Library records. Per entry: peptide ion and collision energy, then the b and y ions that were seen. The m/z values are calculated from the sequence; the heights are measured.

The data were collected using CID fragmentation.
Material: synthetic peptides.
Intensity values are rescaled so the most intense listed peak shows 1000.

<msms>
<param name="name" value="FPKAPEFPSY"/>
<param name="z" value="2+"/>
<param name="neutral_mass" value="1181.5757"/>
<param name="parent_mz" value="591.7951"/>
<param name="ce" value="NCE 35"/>
<mass>182.081 245.128 269.113 271.160 366.166 373.223 409.216 444.261 457.742 469.735 501.258 513.234 518.261 541.313 642.277 670.356 739.330 810.367 817.424 914.477 938.462 1001.509 1035.515</mass>
<rel_int>25 32 56 1 674 60 14 169 207 3 325 112 169 9 3 139 96 85 1000 7 78 55 27</rel_int>
<assignment>"y1" "b2" "y2" "b5^2" "y3" "b3" "b7^2" "b4" "b8^2" "y8^2" "b9^2" "y4" "y9^2" "b5" "y5" "b6" "y6" "y7" "b7" "b8" "y8" "b9" "y9"</assignment>
</msms>

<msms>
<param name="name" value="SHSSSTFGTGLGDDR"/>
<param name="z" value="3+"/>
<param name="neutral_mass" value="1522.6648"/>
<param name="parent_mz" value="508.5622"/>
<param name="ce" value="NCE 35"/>
<mass>175.119 200.085 203.090 225.098 288.143 290.146 294.125 312.130 316.654 367.177 367.659 395.688 396.170 399.162 405.173 446.693 462.194 475.204 486.194 531.746 560.257 575.278 587.242 617.770 632.300 650.294 675.284 718.824 733.348 734.310 790.369 791.332 892.380 937.437 949.401 1062.485</mass>
<rel_int>57 13 16 39 51 168 15 35 47 130 130 120 110 74 123 128 948 220 413 1000 146 169 69 87 234 44 75 116 57 116 103 77 33 2 34 4</rel_int>
<assignment>"y1" "b4^2" "y3^2" "b2" "y5^2" "y2" "b6^2" "b3" "y6^2" "y7^2" "b7^2" "y8^2" "b8^2" "b4" "y3" "b9^2" "y4" "b10^2" "b5" "b11^2" "b12^2" "y5" "b6" "b13^2" "y6" "y13^2" "b14^2" "y14^2" "y7" "b7" "y8" "b8" "b9" "y9" "b10" "b11"</assignment>
</msms>

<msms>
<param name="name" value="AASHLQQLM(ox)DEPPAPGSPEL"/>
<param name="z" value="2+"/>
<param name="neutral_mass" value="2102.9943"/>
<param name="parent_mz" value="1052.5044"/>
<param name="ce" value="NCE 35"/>
<mass>358.197 367.172 445.229 480.257 502.251 599.304 608.315 670.341 717.838 736.374 753.356 767.393 830.393 849.458 864.446 873.909 922.436 981.467 986.957 993.489 996.493 1108.516 1111.520 1240.563 1255.551 1337.615 1368.635 1434.668 1496.694 1505.705 1624.752 1737.836 1746.812</mass>
<rel_int>63 4 18 4 1 595 19 24 2 32 32 33 21 69 877 78 7 33 116 49 50 30 92 929 63 61 40 7 14 1000 2 4 123</rel_int>
<assignment>"y3" "b4" "y4" "b5" "y5" "y6" "b6" "y7" "b13^2" "b7" "b14^2" "y8" "b16^2" "b8" "y9" "b17^2" "b18^2" "y18^2" "b19^2" "y10" "b9" "y11" "b10" "b11" "y12" "b12" "y13" "b13" "y14" "b14" "y15" "y16" "b17"</assignment>
</msms>

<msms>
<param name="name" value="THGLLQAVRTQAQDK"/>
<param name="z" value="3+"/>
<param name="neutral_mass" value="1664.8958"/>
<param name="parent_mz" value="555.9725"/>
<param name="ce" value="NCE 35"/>
<mass>205.113 231.121 239.114 261.655 262.140 295.151 296.135 325.685 345.674 361.203 390.198 409.219 423.725 461.235 473.259 488.788 508.778 572.807 589.294 603.341 629.349 638.860 650.362 685.891 690.342 702.889 714.402 721.399 760.402 782.931 820.468 846.443 945.511 976.569 1016.548 1077.616 1144.607 1276.712</mass>
<rel_int>1 1 106 2 11 2 16 2 2 2 5 13 9 12 8 7 8 21 7 12 76 18 8 74 14 27 1000 18 58 6 6 4 3 1 4 1 1 1</rel_int>
<assignment>"b4^2" "y4^2" "b2" "b5^2" "y2" "y5^2" "b3" "b6^2" "y6^2" "b7^2" "y3" "b4" "y7^2" "y4" "y8^2" "b9^2" "y9^2" "y10^2" "y5" "b11^2" "y11^2" "b12^2" "b6" "y12^2" "y6" "b13^2" "y13^2" "b7" "b14^2" "y14^2" "b8" "y7" "y8" "b9" "y9" "b10" "y10" "b12"</assignment>
</msms>